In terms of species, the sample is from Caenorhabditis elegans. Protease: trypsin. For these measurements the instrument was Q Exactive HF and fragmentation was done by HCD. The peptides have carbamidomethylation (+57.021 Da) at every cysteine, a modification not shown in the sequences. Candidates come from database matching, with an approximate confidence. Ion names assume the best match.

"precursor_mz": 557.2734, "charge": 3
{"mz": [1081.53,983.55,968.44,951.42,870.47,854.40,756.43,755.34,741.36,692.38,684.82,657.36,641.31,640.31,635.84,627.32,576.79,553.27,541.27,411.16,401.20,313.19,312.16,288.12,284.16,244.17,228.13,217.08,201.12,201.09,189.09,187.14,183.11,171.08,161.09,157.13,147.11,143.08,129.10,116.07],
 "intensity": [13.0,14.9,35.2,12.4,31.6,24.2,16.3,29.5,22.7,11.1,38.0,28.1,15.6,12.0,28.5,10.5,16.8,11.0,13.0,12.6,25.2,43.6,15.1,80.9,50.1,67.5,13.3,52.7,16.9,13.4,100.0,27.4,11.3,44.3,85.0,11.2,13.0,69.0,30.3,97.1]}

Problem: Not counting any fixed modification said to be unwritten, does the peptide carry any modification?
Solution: Yes. What should be reported: phosphorylation on S13.

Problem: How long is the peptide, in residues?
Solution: The peptide is 15 residues long.

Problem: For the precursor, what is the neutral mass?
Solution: The calculation (m/z − 1.00728) × 3 returns 1668.798 Da.

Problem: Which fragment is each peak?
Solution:
147.11  y1 +K
244.17  y2 +P
411.16  y3 +S(+79.97)
640.31  y5 +TK
755.34  y6 +D
854.40  y7 +V
968.44  y8 +N
1081.53  y9 +L
541.27  y9 2+
576.79  y10 2+ +A
641.31  y11 2+ +E
684.82  y12 2+ +S
741.36  y13 2+ +L
189.09  b2 +ST
129.10  y1-H2O
313.19  y3-H3PO4
657.36  y6-H3PO4
756.43  y7-H3PO4
870.47  y8-H3PO4
951.42  y8-NH3
983.55  y9-H3PO4
635.84  y12-H3PO4 2+
692.38  y13-H3PO4 2+
171.08  b2-H2O
284.16  b3-H2O
161.09  a2
183.11  internal-LS-H2O
201.09  internal-EA
201.12  internal-LS
217.08  internal-SE
228.13  internal-LN
288.12  internal-SEA
401.20  internal-LSEA

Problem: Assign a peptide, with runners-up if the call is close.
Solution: STLSEALNVDTKS(+79.97)PK
Assignment confidence: very strong, 99%